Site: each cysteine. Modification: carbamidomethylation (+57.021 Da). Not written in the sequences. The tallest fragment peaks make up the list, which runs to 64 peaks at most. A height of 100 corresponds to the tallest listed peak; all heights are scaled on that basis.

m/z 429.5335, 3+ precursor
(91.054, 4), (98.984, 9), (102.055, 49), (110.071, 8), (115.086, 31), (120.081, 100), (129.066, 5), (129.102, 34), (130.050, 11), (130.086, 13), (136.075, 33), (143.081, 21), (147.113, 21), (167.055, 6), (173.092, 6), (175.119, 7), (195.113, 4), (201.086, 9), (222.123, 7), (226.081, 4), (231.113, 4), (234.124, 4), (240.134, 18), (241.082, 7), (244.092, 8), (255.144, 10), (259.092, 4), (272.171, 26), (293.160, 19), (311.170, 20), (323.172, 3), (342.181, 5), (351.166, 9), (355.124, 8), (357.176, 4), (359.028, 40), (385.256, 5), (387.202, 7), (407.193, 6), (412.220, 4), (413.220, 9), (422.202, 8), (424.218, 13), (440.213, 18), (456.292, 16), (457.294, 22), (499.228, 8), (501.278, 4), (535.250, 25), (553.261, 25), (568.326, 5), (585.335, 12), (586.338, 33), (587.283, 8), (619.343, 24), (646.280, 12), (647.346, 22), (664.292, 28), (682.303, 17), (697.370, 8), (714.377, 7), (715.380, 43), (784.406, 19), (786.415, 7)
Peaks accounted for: {"147.113": "y1", "424.218": "y3", "553.261": "y4", "682.303": "y5", "129.102": "y1-H2O", "130.086": "y1-NH3", "407.193": "y3-NH3", "535.250": "y4-H2O", "664.292": "y5-H2O", "240.134": "b2-H2O", "311.170": "b3-H2O", "440.213": "b4-H2O", "587.283": "b5-H2O", "102.055": "a1", "120.081": "immonium F", "136.075": "immonium Y"}
Matches:
#1 EKAEFEENYK, probability 0.90
Modifications: none
Elemental formula: C57H83N13O21
Precursor mass error: -3.1 ppm
Matched intensity: 43%
Bonds covered: 4 of 9
Source protein: Hsp90 chaperone protein kinase-targeting subunit (G4LZY4)
Residues: 48-57
Precursor neutral mass: 1285.579 Da

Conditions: Source species: Schistosoma mansoni. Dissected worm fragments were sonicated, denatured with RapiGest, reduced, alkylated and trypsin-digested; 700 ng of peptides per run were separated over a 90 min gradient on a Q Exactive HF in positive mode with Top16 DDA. Experimental condition: material: esophageal fragment of adult worm; time: adult, 45 days after mouse infection. Peptides were produced with trypsin as the protease. The mass spectrometer used for acquisition was Q Exactive HF.